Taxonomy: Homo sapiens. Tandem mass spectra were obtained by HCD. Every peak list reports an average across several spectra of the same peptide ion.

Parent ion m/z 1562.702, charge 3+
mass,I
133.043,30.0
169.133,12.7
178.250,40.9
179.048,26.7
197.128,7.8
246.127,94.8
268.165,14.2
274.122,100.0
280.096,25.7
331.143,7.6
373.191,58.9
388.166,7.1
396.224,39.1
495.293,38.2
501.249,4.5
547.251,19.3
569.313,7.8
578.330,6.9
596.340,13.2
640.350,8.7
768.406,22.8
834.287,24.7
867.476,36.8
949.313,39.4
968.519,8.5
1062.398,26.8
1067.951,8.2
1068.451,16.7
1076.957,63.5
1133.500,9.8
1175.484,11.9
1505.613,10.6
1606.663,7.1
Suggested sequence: C[+57.0215]IVPVAQVTTTSTTDADC[+57.0215]LGGIC[+57.0215]LPSSFQTGSWLLDHC[+57.0215]QETC[+57.0215]
Conf.: 0.90
Modified residues: carbamidomethylation on C1, carbamidomethylation on C18, carbamidomethylation on C23, carbamidomethylation on C38 and carbamidomethylation on C42
Calculated monoisotopic mass: 4685.0852 Da
Matched intensity: 94%
Residues whose order the peaks leave open: C1-I2, P4-V5, T10-C23, P25-Q29, G31-W33, H37-E40
Peak labels: 274.12: b2+, 246.13: a2+, 1076.96: y18++, 373.19: b3+, 949.31: y7+, 396.22: internal PVAQ, 495.29: internal PVAQV, 867.48: b8+, 133.04: a1+, 1062.40: y8+, 179.05: y1+, 280.10: y2+, 834.29: y6+, 768.41: b7+, 547.25: internal PSSFQ, 1068.45: y18-NH3++, 268.17: internal PVA, 596.34: internal PVAQVT, 169.13: internal VP-CO, 1175.48: y9+, 1505.61: y12+, 1133.50: y19++, 640.35: b6+, 968.52: b9+, 1067.95: y18-H2O++, 569.31: b5+, 197.13: internal VP, 331.14: internal C[+57.0215]LG, 388.17: internal C[+57.0215]LGG, 1606.66: y13+